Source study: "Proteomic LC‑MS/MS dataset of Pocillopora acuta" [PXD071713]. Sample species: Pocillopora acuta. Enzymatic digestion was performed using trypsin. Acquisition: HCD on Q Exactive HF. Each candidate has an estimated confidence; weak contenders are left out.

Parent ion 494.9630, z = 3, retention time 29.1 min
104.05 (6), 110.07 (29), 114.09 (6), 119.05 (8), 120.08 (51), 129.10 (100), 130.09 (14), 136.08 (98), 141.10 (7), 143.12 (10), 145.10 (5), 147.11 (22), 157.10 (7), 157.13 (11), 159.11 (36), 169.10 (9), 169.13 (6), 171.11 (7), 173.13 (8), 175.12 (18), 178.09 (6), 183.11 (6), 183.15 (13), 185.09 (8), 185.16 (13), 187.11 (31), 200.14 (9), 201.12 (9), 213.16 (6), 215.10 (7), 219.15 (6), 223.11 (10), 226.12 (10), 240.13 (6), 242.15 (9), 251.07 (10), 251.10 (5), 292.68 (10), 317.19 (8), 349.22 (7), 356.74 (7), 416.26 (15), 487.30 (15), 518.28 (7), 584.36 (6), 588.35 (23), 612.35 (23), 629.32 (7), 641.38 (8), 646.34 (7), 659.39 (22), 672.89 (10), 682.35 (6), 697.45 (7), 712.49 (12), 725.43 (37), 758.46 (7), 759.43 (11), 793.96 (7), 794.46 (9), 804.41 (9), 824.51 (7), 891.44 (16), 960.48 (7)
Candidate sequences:
* SGRTPILVATAVAAR (near certain, 99%)
PTMs: none; Chemical formula: C64H115N21O19; Matched intensity: 20%; Cleavages seen: 8 of 14; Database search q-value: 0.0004; From protein: RNA helicase (pdam_00003468, A0A3M6V4L8); Measured neutral mass: 1481.867 Da; Residues whose order the peaks leave open: S1-I6
Matched peaks: 175.12 is y1, 317.19 is y3, 416.26 is y4, 487.30 is y5, 588.35 is y6, 659.39 is y7, 758.46 is y8, 612.35 is b6, 725.43 is b7, 824.51 is b8, 641.38 is y7-H2O